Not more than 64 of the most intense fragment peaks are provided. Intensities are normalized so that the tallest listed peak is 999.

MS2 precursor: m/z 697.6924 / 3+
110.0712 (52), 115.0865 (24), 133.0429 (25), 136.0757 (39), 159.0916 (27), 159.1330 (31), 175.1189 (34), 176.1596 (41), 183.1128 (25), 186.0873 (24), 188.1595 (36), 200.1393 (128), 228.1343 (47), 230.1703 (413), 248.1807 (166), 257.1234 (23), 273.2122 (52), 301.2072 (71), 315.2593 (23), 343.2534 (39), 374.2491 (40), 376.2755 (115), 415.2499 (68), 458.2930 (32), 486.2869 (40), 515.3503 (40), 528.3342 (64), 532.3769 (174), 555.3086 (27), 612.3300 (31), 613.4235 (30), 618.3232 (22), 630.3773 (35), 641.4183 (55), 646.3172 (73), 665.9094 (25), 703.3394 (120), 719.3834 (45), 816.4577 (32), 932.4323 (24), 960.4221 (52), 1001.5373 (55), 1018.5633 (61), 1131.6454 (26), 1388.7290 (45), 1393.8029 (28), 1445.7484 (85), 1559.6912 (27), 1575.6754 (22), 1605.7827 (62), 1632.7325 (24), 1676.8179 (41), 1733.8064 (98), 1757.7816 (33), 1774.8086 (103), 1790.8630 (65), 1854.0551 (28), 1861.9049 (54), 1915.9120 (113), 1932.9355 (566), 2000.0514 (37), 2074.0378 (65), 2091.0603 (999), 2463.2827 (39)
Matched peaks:
376.28 y1+
532.38 y2+
1018.56 y6+
1131.65 y7+
1388.73 y9+
1445.75 y10+
1605.78 y11+
1676.82 y12+
1790.86 y13+
301.21 b1+
415.25 b2+
486.29 b3+
646.32 b4+
703.34 b5+
960.42 b7+
1559.69 b12+
515.35 y2-NH3+
630.38 y3-NH3+
816.46 y4-NH3+
1001.54 y6-NH3+
273.21 a1+
458.29 a3+
618.32 a4+
932.43 a7+
2091.06 precursor+
133.04 C(cam) immonium
159.09 W immonium
230.17 tag ion
Proposed peptide: [TMT6plex]-ANAC[Carbamidomethyl]GPC[Carbamidomethyl]IGQWDRK[TMT6plex] (almost certain, 99%)
Molecular formula: C83[13C]8H145N25[15N]2O25S2
Theoretical neutral mass: 2090.0555 Da
Precursor mass error: -0.1 ppm
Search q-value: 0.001
Protein match: Aconitate hydratase, mitochondrial (ACO2, Q99798)
Location: 445-458
Protein's organism: Homo sapiens
Precursor neutral mass: 2090.055 Da

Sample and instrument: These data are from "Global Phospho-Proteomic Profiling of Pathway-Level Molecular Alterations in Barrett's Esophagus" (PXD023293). The material is from Homo sapiens. Experimental condition: material: esophageal biopsy; multiplexed: Barrett's esophagus, paired adjacent normal and non-Barrett's control biopsies. The digest was prepared with trypsin. The instrument in this experiment was Q Exactive HF-X. The software merged each recognised isotope cluster into one peak at charge 1.